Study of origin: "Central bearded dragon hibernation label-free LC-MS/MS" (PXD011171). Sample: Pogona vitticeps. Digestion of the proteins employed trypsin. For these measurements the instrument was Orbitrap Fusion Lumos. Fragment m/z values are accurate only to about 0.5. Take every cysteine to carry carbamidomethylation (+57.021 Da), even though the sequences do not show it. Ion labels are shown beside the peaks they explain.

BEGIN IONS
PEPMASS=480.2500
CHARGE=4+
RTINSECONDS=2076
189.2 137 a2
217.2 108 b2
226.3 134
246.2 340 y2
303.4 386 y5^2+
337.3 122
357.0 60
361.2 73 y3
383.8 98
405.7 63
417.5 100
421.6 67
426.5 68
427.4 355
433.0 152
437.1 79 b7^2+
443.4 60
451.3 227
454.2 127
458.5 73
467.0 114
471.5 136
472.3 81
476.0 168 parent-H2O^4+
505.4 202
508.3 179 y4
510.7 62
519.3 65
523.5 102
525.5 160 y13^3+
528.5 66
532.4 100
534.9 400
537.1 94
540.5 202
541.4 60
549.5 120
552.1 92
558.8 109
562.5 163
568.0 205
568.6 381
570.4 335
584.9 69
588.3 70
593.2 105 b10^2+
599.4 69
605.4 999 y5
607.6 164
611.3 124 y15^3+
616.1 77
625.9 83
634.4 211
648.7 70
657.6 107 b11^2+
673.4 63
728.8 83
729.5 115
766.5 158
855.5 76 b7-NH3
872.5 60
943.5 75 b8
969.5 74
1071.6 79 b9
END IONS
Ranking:
* SEKERIEAQNKPFDAR (prob. 99%)
Modifications: none; Molecular formula: C81H132N26O28; Intensity explained: 34%; Cleavages seen: 11 of 15; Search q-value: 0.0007; Species: Pogona vitticeps; Neutral mass: 1916.971 Da; Order taken from the database: E4-E7, A15-R16